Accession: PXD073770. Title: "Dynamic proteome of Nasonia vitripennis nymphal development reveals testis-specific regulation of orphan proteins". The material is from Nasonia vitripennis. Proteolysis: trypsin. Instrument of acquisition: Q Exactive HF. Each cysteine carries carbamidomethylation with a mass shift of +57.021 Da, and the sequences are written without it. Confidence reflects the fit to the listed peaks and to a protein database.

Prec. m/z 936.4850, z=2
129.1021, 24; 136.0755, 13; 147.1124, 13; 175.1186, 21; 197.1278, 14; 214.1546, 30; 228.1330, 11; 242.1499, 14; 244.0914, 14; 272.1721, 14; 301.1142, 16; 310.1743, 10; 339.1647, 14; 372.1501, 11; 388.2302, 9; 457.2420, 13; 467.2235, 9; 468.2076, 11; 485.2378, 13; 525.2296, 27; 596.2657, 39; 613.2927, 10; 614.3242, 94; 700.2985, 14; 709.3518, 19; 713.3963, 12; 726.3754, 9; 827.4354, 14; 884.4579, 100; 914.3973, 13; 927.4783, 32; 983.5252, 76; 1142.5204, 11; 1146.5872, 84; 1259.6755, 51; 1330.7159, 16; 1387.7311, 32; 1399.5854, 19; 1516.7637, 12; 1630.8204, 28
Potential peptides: {"QINEGALYVGNVPENVR": "99%"}
Modifications: none | Formula: C81H130N24O27 | Calculated mass: 1870.9537 Da | Precursor error: +0.9 ppm | Backbone bonds with an ion: 13 of 16 | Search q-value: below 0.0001 | Protein's organism: Nasonia vitripennis | Measured neutral mass: 1870.955 Da
Marked peaks:
- 175.1186: y1
- 388.2302: y3
- 614.3242: y5
- 713.3963: y6
- 827.4354: y7
- 884.4579: y8
- 983.5252: y9
- 1146.5872: y10
- 1259.6755: y11
- 1330.7159: y12
- 1387.7311: y13
- 1516.7637: y14
- 1630.8204: y15
- 242.1499: b2
- 485.2378: b4
- 613.2927: b6
- 726.3754: b7
- 339.1647: b3-NH3
- 467.2235: b4-H2O
- 468.2076: b4-NH3
- 525.2296: b5-NH3
- 596.2657: b6-NH3
- 709.3518: b7-NH3
- 214.1546: a2
- 457.2420: a4
- 927.4783: precursor-H2O(2+)
- 197.1278: int. VP
- 228.1330: int. IN
- 244.0914: int. NE
- 301.1142: int. NEG
- 372.1501: int. NEGA
- 136.0755: imm(Y)